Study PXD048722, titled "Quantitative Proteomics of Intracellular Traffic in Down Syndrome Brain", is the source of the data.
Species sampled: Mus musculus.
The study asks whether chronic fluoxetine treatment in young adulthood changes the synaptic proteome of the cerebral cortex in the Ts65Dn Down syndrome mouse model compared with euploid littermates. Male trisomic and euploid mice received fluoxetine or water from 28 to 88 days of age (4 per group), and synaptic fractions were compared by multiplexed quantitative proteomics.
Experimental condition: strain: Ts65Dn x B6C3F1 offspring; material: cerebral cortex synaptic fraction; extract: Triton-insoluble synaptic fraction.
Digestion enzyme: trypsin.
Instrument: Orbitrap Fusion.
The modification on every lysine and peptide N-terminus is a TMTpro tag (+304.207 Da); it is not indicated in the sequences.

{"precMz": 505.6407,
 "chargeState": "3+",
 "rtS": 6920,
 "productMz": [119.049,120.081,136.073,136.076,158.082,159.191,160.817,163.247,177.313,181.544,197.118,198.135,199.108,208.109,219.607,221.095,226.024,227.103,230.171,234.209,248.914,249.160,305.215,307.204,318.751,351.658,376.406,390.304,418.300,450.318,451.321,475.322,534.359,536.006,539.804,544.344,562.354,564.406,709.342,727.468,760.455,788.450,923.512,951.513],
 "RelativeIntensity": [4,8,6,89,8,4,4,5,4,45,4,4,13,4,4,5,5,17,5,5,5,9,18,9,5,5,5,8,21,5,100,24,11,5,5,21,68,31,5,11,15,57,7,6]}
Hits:
* IGSPEYIK 99%
PTMs: only the fixed ones; Monoisotopic mass: 1513.9001 Da; Explained intensity: 73%; Bonds covered: 6 of 7; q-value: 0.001; Protein: EGF-like repeat and discoidin I-like domain-containing protein 3 (Edil3, O35474); Protein positions: 237-244
Peak labels: 136.08 = imm(Y) | 199.11 = int. PE-CO | 227.10 = int. PE | 305.22 = cleaved tag | 390.30 = a1 | 418.30 = b1 | 451.32 = y1 | 475.32 = b2 | 534.36 = a3 | 544.34 = b3-H2O | 562.35 = b3 | 564.41 = y2 | 727.47 = y3 | 760.46 = a5 | 788.45 = b5 | 951.51 = b6